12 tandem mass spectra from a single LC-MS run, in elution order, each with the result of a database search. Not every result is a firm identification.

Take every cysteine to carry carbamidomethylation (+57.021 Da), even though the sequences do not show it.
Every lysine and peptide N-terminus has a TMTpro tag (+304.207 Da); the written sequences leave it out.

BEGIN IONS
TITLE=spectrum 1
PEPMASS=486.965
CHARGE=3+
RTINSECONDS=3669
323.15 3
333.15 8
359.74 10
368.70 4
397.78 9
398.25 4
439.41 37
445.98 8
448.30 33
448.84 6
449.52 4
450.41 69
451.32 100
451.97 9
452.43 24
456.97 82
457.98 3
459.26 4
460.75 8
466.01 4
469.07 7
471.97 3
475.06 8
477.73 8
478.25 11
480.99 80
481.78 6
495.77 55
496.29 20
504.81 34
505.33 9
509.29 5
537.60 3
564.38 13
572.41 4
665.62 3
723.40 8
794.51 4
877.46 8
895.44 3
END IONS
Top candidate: SYPAATLK
P(correct): 99%
Alternative assignments: nothing close
Modified residues: only the fixed ones; Intensity explained: 56%; Organism: Streptomyces formicae; Measured neutral mass: 1457.873 Da; Residues whose order the peaks leave open: S1-A4
Ions assigned: {"y1": 451.32, "y2": 564.38, "y3": 665.62, "y4^2": 368.70, "b4": 723.40, "b5": 794.51, "b5^2": 397.78, "b6": 895.44, "b6^2": 448.30, "b7^2": 504.81, "y4-H2O^2": 359.74, "b6-H2O": 877.46, "b6-H2O^2": 439.41, "b7-H2O^2": 495.77, "prec-H2O^3": 480.99}

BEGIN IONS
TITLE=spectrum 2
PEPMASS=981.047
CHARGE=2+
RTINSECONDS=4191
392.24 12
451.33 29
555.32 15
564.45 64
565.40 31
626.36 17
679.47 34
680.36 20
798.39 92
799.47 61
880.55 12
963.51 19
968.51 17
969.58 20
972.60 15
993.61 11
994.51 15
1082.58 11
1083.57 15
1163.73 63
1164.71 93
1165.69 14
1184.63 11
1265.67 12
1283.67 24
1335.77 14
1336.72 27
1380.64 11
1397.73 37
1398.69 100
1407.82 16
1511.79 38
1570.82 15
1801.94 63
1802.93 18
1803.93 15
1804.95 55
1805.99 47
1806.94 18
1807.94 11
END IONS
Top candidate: SYAGDGINTVDLK
P(correct): 99%
Alternative assignments: nothing close
Modified residues: only the fixed ones; Intensity explained: 45%; Organism: Streptomyces formicae; Measured neutral mass: 1960.079 Da; Residues whose order the peaks leave open: G4-D5, G6-I7, T9-V10
Ions assigned: {"y1": 451.33, "y2": 564.45, "y3": 679.47, "y6": 993.61, "y8": 1163.73, "y10": 1335.77, "b1": 392.24, "b2": 555.32, "b3": 626.36, "b5": 798.39, "b7": 968.51, "b8": 1082.58, "b11": 1397.73, "b10-NH3": 1265.67, "b11-NH3": 1380.64, "y2 13C": 565.40, "y3 13C": 680.36, "b5 13C": 799.47}

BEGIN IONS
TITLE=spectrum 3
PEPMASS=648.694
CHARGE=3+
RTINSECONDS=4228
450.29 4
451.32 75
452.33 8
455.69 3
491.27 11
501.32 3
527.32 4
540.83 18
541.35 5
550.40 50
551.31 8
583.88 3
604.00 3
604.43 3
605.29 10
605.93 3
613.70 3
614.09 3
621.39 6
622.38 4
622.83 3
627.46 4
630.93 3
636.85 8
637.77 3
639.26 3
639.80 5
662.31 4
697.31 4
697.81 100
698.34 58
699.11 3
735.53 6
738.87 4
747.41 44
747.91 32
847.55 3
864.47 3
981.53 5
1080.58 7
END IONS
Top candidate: FNSGAEAVENAVK
P(correct): 99%
Alternative assignments: nothing close
Modified residues: only the fixed ones; Intensity explained: 58%; Measured neutral mass: 1943.060 Da; Residues whose order the peaks leave open: F1-A7
Ions assigned: {"y1": 451.32, "y2": 550.40, "y3": 621.39, "y4": 735.53, "y5": 864.47, "b7": 981.53, "b7^2": 491.27, "b8": 1080.58, "b8^2": 540.83, "b9^2": 605.29, "b10^2": 662.31, "b11^2": 697.81, "y3-NH3": 604.43, "y2 13C": 551.31}

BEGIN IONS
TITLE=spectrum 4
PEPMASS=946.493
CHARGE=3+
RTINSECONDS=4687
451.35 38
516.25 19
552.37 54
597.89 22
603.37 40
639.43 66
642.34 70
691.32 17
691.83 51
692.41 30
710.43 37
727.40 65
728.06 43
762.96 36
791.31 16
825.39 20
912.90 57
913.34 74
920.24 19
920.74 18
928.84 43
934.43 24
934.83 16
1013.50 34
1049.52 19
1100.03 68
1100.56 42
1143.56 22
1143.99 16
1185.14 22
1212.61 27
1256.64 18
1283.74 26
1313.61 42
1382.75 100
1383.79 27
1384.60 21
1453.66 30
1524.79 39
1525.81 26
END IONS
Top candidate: N[Deamidated]SIASGITYAVAAGNESTDASTK
P(correct): 85%
Alternative assignments: nothing close
Modified residues: deamidation on N1; Intensity explained: 70%; Organism: Streptomyces formicae; Measured neutral mass: 2836.457 Da; Residues whose order the peaks leave open: N1-A4, S5-T8, N15-E16, S17-T18
Ions assigned: {"y1": 451.35, "y2": 552.37, "y3": 639.43, "y4": 710.43, "y5": 825.39, "y7": 1013.50, "y9": 1256.64, "y10": 1313.61, "b4": 691.32, "b8": 1049.52, "b9": 1212.61, "b10": 1283.74, "b11": 1382.75, "b11^2": 691.83, "b12": 1453.66, "b12^2": 727.40, "b13": 1524.79, "b13^2": 762.96, "b14^2": 791.31, "b16^2": 913.34, "b20^2": 1100.03, "b21^2": 1143.56, "b3-NH3": 603.37, "b22-H2O^2": 1185.14, "b11 13C": 1383.79, "b13 13C": 1525.81}

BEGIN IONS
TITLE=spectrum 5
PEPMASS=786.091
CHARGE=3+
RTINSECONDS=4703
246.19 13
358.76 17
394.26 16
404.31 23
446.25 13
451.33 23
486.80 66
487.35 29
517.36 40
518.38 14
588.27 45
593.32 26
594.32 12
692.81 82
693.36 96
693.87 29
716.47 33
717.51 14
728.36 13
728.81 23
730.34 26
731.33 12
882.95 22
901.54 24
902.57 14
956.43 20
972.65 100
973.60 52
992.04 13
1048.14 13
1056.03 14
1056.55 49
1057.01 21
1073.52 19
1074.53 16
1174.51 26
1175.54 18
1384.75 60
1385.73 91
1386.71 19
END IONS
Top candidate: VIAQANAPLTDDLHFAEAR
P(correct): 99%
Alternative assignments: nothing close
Modified residues: only the fixed ones; Intensity explained: 74%; Organism: Streptomyces formicae; Measured neutral mass: 2355.251 Da; Residues whose order the peaks leave open: A3-Q4, P8-L9, D11-L13, A18-R19
Ions assigned: {"y2": 246.19, "y4": 446.25, "y5": 593.32, "y6": 730.34, "y9": 1073.52, "y10": 1174.51, "y12": 1384.75, "y12^2": 692.81, "y13^2": 728.81, "b1": 404.31, "b2": 517.36, "b4": 716.47, "b5^2": 394.26, "b6": 901.54, "b6^2": 451.33, "b7": 972.65, "b7^2": 486.80, "b14^2": 882.95, "b15^2": 956.43, "b16^2": 992.04, "b17^2": 1056.55, "y9^3 or b4^2": 358.76, "y10^2 or b3": 588.27, "b2 13C": 518.38, "y5 13C": 594.32, "b4 13C": 717.51, "y6 13C": 731.33, "b6 13C": 902.57, "b7 13C": 973.60, "y9 13C": 1074.53, "y10 13C": 1175.54}

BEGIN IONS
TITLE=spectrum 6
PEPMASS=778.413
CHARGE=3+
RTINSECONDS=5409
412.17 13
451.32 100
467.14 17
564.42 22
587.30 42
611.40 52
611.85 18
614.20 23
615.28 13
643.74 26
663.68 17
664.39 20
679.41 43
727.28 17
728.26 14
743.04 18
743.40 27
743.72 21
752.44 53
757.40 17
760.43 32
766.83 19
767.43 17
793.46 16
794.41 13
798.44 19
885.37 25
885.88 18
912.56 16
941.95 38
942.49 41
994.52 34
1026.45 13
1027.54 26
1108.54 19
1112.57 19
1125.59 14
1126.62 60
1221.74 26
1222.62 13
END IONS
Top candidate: EGFEGGINLGN[Deamidated]FNDIK
P(correct): 85%
Alternative assignments: EGFEGGINLGNFN[Deamidated]DIK (prob. 10%)
Same sequence; the site is what is uncertain.
Modified residues: deamidation on N11; Intensity explained: 42%; Organism: Streptomyces formicae; Measured neutral mass: 2332.217 Da; Residues whose order the peaks leave open: E1-E4, G10-F12
Ions assigned, taking the likeliest candidate: {"y1": 451.32, "y2": 564.42, "y3": 679.41, "y4": 793.46, "y7": 1112.57, "y10^2": 727.28, "b4": 767.43, "b7": 994.52, "b8": 1108.54, "b9": 1221.74, "b9^2": 611.40, "b14^2": 885.37, "b15^2": 941.95, "b9 13C": 1222.62}

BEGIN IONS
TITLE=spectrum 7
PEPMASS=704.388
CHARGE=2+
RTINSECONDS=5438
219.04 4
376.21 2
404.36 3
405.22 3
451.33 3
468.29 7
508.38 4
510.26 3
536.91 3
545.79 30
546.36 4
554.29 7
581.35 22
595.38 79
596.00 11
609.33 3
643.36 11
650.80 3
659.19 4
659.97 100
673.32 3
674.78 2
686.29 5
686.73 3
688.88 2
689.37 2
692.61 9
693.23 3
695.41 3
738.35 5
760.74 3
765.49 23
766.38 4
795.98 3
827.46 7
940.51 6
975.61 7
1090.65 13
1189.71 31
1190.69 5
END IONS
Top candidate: YLPSPLDVEA
P(correct): 99%
Alternative assignments: nothing close
Modified residues: only the fixed ones; Intensity explained: 33%; Organism: Streptomyces formicae; Measured neutral mass: 1406.761 Da; Residues whose order the peaks leave open: P3-S4, E9-A10
Ions assigned: {"y2": 219.04, "y5": 546.36, "y6": 643.36, "y8": 827.46, "y9": 940.51, "b1": 468.29, "b2": 581.35, "b4": 765.49, "b6": 975.61, "b7": 1090.65, "b8": 1189.71, "prec-H2O^2": 695.41, "b4 13C": 766.38, "b8 13C": 1190.69}

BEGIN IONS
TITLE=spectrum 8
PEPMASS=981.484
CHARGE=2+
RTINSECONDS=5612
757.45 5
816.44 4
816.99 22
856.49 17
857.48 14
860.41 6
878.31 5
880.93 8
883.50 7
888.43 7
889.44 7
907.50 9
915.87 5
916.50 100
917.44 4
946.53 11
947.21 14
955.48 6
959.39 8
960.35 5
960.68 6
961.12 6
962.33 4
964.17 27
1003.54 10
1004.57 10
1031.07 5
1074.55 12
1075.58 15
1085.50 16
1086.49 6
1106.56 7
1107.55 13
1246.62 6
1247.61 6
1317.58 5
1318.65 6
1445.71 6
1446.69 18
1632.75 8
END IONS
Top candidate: SYSDVFAGDAQWQAL
P(correct): 90%
Alternative assignments: nothing close
Modified residues: only the fixed ones; Intensity explained: 19%; Organism: Streptomyces formicae; Measured neutral mass: 1960.953 Da; Residues whose order the peaks leave open: S1-D4, G8-D9, W12-L15
Ions assigned: {"y8": 888.43, "y9": 959.39, "y10": 1106.56, "b4": 757.45, "b5": 856.49, "b6": 1003.54, "b7": 1074.55, "b9": 1246.62, "b10": 1317.58, "b11": 1445.71, "y9 13C": 960.35}

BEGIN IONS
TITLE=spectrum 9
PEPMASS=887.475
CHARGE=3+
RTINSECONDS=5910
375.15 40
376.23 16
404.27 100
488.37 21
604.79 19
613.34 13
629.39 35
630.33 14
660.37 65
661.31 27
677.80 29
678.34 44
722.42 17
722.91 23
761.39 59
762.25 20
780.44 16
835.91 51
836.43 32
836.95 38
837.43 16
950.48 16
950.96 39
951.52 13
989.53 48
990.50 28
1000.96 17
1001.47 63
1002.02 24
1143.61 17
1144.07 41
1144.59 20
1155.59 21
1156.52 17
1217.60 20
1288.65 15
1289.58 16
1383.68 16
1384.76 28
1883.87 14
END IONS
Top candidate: VPGAPALDVTFADIDITN[Deamidated]GIAER
P(correct): 85%
Alternative assignments: nothing close
Modified residues: deamidation on N18; Intensity explained: 62%; Organism: Streptomyces formicae; Measured neutral mass: 2659.403 Da; Residues whose order the peaks leave open: P2-A4, P5-T10, D13-I14, D15-I16, N18-G19, A21-R23
Ions assigned: {"y3": 375.15, "y4": 488.37, "y6": 660.37, "y7": 761.39, "y9": 989.53, "y11": 1217.60, "y12": 1288.65, "b1": 404.27, "b4": 629.39, "b10^2": 613.34, "b12^2": 722.42, "b14^2": 836.43, "b16^2": 950.96, "b17^2": 1001.47, "b20^2": 1144.07, "b11-H2O^2": 677.80, "b4 13C": 630.33, "y6 13C": 661.31, "y7 13C": 762.25, "y9 13C": 990.50}

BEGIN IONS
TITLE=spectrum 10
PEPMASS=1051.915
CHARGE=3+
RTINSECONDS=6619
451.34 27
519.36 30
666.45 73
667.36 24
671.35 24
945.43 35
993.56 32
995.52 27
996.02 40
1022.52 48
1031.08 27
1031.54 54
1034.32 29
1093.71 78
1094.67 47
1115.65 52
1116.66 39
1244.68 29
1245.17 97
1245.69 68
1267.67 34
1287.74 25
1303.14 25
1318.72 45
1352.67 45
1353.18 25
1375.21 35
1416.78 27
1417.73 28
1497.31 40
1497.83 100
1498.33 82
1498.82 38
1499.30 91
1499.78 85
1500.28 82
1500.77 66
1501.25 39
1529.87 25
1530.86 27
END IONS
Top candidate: TLFPTEFNSIAVIETAPFVEAVK with a sodium ion in place of a proton (+21.982 Da); the site is not settled
P(correct): 40%
Alternative assignments: nothing close
Measured neutral mass: 3152.723 Da
Ions assigned: {"y1": 451.34, "y7": 1093.71, "y10": 1416.78, "y11": 1529.87, "y20^2": 1244.68, "y22^2": 1375.21, "b2": 519.36, "b3": 666.45, "b6": 993.56, "b9^2": 671.35, "b14^2": 945.43, "b15^2": 996.02, "b16^2": 1031.54, "b21^2": 1303.14, "b22^2": 1352.67, "b3 13C": 667.36, "y7 13C": 1094.67, "y10 13C": 1417.73, "y11 13C": 1530.86}

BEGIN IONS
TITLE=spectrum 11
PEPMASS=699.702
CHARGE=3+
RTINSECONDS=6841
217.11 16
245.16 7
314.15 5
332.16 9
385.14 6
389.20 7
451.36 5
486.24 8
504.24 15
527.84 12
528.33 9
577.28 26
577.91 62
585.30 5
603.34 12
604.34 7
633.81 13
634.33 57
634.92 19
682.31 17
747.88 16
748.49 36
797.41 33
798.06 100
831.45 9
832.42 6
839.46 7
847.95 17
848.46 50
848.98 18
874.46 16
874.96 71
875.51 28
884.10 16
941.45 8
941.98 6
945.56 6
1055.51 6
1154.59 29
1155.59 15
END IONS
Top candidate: YGSLAEEVLDLVTADPT
P(correct): 90%
Alternative assignments: nothing close
Modified residues: only the fixed ones; Intensity explained: 45%; Organism: Streptomyces formicae; Measured neutral mass: 2096.084 Da; Residues whose order the peaks leave open: Y1-E7, D10-L11, P16-T17
Ions assigned: {"y2": 217.11, "y3": 332.16, "y5": 504.24, "y6": 603.34, "y8": 831.45, "b7^2": 527.84, "b8^2": 577.28, "b9^2": 634.33, "b11^2": 747.88, "b12^2": 797.41, "b13^2": 848.46, "b15^2": 941.45, "y3-H2O": 314.15, "y4-H2O": 385.14, "y5-H2O": 486.24, "y6-H2O": 585.30, "y11-H2O": 1154.59, "b10-H2O^2": 682.31, "b14-H2O^2": 874.46, "y11-H2O 13C": 1155.59}

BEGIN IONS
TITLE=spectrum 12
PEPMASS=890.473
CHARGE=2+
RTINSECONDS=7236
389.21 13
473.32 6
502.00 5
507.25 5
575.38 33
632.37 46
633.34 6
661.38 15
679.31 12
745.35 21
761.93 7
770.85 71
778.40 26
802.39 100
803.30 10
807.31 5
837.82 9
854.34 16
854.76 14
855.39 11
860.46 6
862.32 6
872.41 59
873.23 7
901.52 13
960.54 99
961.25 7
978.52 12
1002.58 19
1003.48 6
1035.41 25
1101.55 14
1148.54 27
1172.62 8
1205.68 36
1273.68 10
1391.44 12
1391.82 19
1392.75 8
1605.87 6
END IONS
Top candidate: QGPSPTYTMPAAVR
P(correct): 60%
Alternative assignments: nothing close
Measured neutral mass: 1778.931 Da
Ions assigned: {"y7": 745.35, "b6": 872.41, "b7": 1035.41, "b13": 1605.87, "y12-NH3": 1273.68, "b2-NH3": 473.32, "b6-H2O": 854.34, "b6 13C": 873.23}

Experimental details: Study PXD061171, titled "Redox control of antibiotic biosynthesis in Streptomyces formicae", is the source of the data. The material is from Streptomyces formicae. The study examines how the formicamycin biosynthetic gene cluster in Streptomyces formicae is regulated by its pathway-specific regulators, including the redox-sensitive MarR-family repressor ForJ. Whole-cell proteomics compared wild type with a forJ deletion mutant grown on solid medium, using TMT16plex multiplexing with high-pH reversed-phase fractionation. Biomass from SFM agar (5 days, cellophane) lysed in SDS, chloroform/methanol precipitation, trypsin digestion in SDC, TMT16plex labelling, pooled, high-pH reversed-phase fractionation, LC-MS/MS on Orbitrap Eclipse. Sample conditions: material: whole-cell biomass; medium: SFM agar; time: 5 days growth. Cleavage enzyme: trypsin. MS2 spectra: CID, acquired on Orbitrap Eclipse. Fragment tolerance: 0.5 m/z.